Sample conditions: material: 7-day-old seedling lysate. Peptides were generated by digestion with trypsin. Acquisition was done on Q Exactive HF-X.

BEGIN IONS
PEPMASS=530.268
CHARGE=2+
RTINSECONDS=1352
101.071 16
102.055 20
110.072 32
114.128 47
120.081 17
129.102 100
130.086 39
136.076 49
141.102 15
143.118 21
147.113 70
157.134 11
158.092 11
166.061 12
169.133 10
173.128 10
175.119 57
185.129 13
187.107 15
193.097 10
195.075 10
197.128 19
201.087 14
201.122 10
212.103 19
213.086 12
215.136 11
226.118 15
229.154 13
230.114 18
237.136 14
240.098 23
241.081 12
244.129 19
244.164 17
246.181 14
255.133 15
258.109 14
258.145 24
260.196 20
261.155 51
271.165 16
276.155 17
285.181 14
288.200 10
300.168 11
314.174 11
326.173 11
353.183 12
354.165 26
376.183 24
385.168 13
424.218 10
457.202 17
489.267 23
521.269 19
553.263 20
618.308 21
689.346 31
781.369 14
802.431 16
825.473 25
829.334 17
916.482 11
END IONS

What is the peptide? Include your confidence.
QELAEIDNK, probability 0.99

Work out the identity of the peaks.
147.113: y1, 261.155: y2, 376.183: y3, 489.267: y4, 618.308: y5, 689.346: y6, 802.431: y7, 258.109: b2, 129.102: y1-H2O, 130.086: y1-NH3, 244.129: y2-NH3, 240.098: b2-H2O, 241.081: b2-NH3, 353.183: b3-H2O, 354.165: b3-NH3, 424.218: b4-H2O, 553.263: b5-H2O, 781.369: b7-H2O, 101.071: a1, 230.114: a2, 521.269: precursor-H2O++, 102.055: imm. E

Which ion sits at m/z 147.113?
m/z 147.113 corresponds to y1, i.e. the last residue (K), charge 1+.

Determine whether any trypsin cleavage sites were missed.
None.